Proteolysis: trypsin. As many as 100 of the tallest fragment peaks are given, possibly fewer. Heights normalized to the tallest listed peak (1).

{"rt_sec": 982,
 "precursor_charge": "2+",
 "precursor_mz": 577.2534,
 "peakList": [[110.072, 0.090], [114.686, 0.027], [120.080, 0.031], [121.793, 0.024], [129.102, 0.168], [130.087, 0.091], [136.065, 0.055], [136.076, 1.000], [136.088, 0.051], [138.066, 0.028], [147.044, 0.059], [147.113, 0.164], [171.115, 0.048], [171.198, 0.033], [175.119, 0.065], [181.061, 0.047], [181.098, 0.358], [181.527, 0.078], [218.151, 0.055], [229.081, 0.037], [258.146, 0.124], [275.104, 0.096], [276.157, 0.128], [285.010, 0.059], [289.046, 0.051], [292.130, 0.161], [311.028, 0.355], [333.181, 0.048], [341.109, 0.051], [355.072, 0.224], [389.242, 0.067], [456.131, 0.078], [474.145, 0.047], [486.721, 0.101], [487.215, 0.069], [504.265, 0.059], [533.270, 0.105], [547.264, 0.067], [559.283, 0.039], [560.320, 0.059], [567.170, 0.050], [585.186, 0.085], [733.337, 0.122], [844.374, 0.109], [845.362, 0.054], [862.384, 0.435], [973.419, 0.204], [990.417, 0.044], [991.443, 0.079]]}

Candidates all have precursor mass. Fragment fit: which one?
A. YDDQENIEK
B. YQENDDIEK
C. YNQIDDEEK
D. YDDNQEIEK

Answer: B

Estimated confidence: 99%
Interpreted peaks:
imm(Y)	136.08
y7	862.38
y8-17	973.42
y1-18	129.10
y1	147.11
b2	292.13
y2	276.16
y2-18	258.15
y6	733.34
y7-18	844.37
y8-18(2+)	486.72
b2-17	275.10
y1-17	130.09
y8-17(2+)	487.22
y3	389.24
y4	504.27
y7-17	845.36
int(ENDD)	474.15